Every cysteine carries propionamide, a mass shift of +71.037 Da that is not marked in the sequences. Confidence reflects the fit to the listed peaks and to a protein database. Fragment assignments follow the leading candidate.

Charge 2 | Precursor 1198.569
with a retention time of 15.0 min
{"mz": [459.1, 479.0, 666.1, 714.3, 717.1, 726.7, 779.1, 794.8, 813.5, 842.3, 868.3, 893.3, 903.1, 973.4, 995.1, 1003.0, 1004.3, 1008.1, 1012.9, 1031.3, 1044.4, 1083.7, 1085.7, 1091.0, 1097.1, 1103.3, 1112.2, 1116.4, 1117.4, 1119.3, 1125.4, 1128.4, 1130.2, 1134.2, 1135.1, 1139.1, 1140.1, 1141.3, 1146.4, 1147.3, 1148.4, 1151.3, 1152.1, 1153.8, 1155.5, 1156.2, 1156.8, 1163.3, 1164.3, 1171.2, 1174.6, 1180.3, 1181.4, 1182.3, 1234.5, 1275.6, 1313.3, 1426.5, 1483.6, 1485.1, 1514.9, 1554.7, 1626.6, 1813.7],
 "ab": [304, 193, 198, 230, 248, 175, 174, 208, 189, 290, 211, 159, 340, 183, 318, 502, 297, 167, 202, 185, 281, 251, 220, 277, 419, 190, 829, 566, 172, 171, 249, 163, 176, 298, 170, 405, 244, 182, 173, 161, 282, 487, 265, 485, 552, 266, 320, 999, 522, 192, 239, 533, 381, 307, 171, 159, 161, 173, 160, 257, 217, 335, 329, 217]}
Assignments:
y4 459.1
y10 1116.4
y14 1426.5
y15 1483.6
y16 1554.7
y24^2 1163.3
b9 842.3
b22^2 1012.9
y10 iso1 1117.4
Suggested sequence: AAGQAADKEAGPAAASPQESESPQK (high, 90%)
Chemical formula: C98H158N30O40 | Monoisotopic mass: 2395.1252 Da | Intensity explained: 17% | Backbone bonds with an ion: 7 of 24 | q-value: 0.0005 | From protein: Msx2-interacting protein (Spen, Q62504) | Residues the ladder does not order: A2-E9, P12-A15, S16-E21, P23-K25

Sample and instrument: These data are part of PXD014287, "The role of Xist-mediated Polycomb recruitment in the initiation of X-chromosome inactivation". In terms of species, the sample is from Mus musculus. The study asks how Xist RNA repeat regions recruit Polycomb complexes during the start of X-chromosome loss of activity, using Xist-inducible mutants in male mouse embryonic stem cells. ChIRP-MS captured the proteins bound to full-length Xist and to Xist lacking the B and C repeats after doxycycline induction at day 3 of differentiation, with uninduced full-length cells as the negative control. Only one run, the ΔB+C induced sample, is deposited here. Sample details: strain: male embryonic stem cells, Xist-TetOP; material: differentiating embryonic stem cells; treatment: doxycycline (Xist induction); dose: 1.5 µg/ml; time: day 3 of differentiation; medium: LIF withdrawal differentiation medium (DMEM, 10% FBS); extract: Xist ChIRP pull-down, SDS-PAGE separated. Digested with trypsin. Acquired on LTQ Orbitrap Velos. Low-resolution MS/MS; allow 0.5 m/z on fragment masses.